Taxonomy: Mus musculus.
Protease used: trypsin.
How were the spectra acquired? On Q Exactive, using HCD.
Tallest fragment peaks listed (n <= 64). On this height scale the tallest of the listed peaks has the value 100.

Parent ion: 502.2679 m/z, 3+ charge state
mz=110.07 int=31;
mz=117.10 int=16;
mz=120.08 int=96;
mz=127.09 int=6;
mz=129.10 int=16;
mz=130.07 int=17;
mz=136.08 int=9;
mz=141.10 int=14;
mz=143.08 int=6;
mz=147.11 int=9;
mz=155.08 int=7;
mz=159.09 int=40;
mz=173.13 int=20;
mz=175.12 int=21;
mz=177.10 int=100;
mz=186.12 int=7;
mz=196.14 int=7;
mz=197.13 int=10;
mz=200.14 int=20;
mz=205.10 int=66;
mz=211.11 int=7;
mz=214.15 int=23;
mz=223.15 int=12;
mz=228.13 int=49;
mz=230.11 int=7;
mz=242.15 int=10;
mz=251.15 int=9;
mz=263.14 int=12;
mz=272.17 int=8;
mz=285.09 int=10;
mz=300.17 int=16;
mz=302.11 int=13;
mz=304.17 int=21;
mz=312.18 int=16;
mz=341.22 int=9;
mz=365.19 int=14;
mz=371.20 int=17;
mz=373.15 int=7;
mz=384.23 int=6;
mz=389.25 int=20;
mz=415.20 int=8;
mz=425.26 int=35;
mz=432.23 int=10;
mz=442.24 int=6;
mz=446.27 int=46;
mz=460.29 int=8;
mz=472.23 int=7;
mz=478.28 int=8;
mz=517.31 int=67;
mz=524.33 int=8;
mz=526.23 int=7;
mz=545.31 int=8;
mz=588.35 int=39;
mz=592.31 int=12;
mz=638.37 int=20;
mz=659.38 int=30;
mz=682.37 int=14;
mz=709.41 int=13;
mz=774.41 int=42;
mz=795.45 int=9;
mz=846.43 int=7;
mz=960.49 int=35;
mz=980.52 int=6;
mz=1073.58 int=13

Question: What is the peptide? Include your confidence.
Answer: GFVQIWDAAAGK[GG]K (99%)

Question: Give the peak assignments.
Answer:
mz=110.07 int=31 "?";
mz=117.10 int=16 "?";
mz=120.08 int=96 "Imm-F";
mz=127.09 int=6 "?";
mz=129.10 int=16 "y1-H2O";
mz=130.07 int=17 "?";
mz=136.08 int=9 "?";
mz=141.10 int=14 "?";
mz=143.08 int=6 "internal AA";
mz=147.11 int=9 "y1";
mz=155.08 int=7 "?";
mz=159.09 int=40 "Imm-W";
mz=173.13 int=20 "?";
mz=175.12 int=21 "?";
mz=177.10 int=100 "a2";
mz=186.12 int=7 "?";
mz=196.14 int=7 "?";
mz=197.13 int=10 "?";
mz=200.14 int=20 "internal VQ-CO";
mz=205.10 int=66 "b2";
mz=211.11 int=7 "?";
mz=214.15 int=23 "internal QI-CO";
mz=223.15 int=12 "?";
mz=228.13 int=49 "internal VQ";
mz=230.11 int=7 "?";
mz=242.15 int=10 "internal QI";
mz=251.15 int=9 "?";
mz=263.14 int=12 "?";
mz=272.17 int=8 "internal IW-CO";
mz=285.09 int=10 "?";
mz=300.17 int=16 "internal IW";
mz=302.11 int=13 "internal WD";
mz=304.17 int=21 "b3";
mz=312.18 int=16 "?";
mz=341.22 int=9 "internal VQI";
mz=365.19 int=14 "?";
mz=371.20 int=17 "internal AGK[GG]";
mz=373.15 int=7 "internal WDA";
mz=384.23 int=6 "?";
mz=389.25 int=20 "y2";
mz=415.20 int=8 "b4-NH3";
mz=425.26 int=35 "?";
mz=432.23 int=10 "b4";
mz=442.24 int=6 "internal AAGK[GG]";
mz=446.27 int=46 "y3";
mz=460.29 int=8 "?";
mz=472.23 int=7 "y8-NH3(2+)";
mz=478.28 int=8 "?";
mz=517.31 int=67 "y4";
mz=524.33 int=8 "?";
mz=526.23 int=7 "?";
mz=545.31 int=8 "b5";
mz=588.35 int=39 "y5";
mz=592.31 int=12 "y10-H2O(2+)";
mz=638.37 int=20 "?";
mz=659.38 int=30 "y6";
mz=682.37 int=14 "?";
mz=709.41 int=13 "?";
mz=774.41 int=42 "y7";
mz=795.45 int=9 "?";
mz=846.43 int=7 "?";
mz=960.49 int=35 "y8";
mz=980.52 int=6 "?";
mz=1073.58 int=13 "y9"

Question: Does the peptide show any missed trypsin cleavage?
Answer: The peptide contains none.